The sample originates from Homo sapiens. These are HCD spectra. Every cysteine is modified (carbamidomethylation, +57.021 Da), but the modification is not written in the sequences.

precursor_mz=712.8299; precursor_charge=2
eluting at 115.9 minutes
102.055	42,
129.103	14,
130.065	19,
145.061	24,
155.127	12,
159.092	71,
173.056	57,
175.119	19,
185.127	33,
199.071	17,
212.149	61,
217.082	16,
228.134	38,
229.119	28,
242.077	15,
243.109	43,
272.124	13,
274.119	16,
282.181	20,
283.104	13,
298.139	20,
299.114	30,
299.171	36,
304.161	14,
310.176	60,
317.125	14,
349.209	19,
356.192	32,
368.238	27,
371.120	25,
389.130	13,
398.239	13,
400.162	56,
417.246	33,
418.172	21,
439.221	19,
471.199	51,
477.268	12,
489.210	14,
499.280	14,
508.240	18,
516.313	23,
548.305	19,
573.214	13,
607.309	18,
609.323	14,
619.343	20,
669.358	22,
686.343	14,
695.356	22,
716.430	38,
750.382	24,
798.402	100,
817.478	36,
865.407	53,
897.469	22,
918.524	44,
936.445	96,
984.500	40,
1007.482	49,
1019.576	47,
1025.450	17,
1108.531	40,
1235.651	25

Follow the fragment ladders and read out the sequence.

The neutral mass is 1423.645 Da for the 2+ precursor at m/z 712.8299.

y-ion series, C-terminus onward, starting at 19.018 (water plus a proton):
y 349.209: +330.191 = a stretch that the mass alone does not identify
y 477.268: +128.059 = Q
y 548.305: +71.037 = A
y 619.343: +71.038 = A
y 750.382: +131.039 = M
y 865.407: +115.025 = D
y 936.445: +71.038 = A
y 1007.482: +71.037 = A
y 1108.531: +101.049 = T
Remainder from the last y ion to MH+: 316.12 = a gap that may be C(+57.02) + R (this step gives no order)

b series, N-terminal residue first, counted from a proton (1.007):
b2 317.125: +316.118 = a gap that may be C(+57.02) + R (this step gives no order)
b3 418.172: +101.047 = T
b4 489.210: +71.038 = A

What the steps support is [316.118 Da]TAADMAAQ[330.191 Da]; they leave the rest open.

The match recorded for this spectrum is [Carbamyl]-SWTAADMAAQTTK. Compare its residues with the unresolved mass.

Gap 316.118 -> [Carbamyl]-SW (316.117)
Gap 330.191 -> TTK (330.190)
Whole peptide: calculated 1423.640 Da, measured 1423.645.

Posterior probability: 99%
Peaks accounted for:
| m/z | ion |
|---|---|
| 129.103 | y1-H2O |
| 159.092 | imm(W) |
| 299.114 | b2-H2O |
| 310.176 | y6++ |
| 317.125 | b2 |
| 349.209 | y3 |
| 400.162 | b3-H2O |
| 418.172 | b3 |
| 471.199 | b4-H2O |
| 477.268 | y4 |
| 489.210 | b4 |
| 548.305 | y5 |
| 619.343 | y6 |
| 750.382 | y7 |
| 865.407 | y8 |
| 936.445 | y9 |
| 1007.482 | y10 |
| 1108.531 | y11 |